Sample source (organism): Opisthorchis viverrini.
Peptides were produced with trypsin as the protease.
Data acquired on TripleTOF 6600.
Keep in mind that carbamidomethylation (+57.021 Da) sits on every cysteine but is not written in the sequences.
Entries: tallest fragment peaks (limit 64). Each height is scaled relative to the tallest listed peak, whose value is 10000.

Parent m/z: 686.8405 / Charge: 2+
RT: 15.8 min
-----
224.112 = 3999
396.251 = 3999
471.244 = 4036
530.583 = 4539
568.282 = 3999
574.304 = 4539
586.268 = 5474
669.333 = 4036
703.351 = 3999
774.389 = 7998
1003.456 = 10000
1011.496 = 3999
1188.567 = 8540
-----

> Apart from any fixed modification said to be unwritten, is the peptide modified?
Modifications to report: none.

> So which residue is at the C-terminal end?
Arginine (R)

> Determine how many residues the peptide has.
13 residues long.

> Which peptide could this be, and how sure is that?
#1 AIGQTQAELNDGR: firm, 99%

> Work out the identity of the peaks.
471.244 → b5
574.304 → y5
586.268 → y11-NH3(2+)
703.351 → y6
774.389 → y7
1003.456 → y9
1188.567 → y11

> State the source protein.
Vps23 core domain protein (X801_04635, A0A1S8WYH1), residues 196 to 208.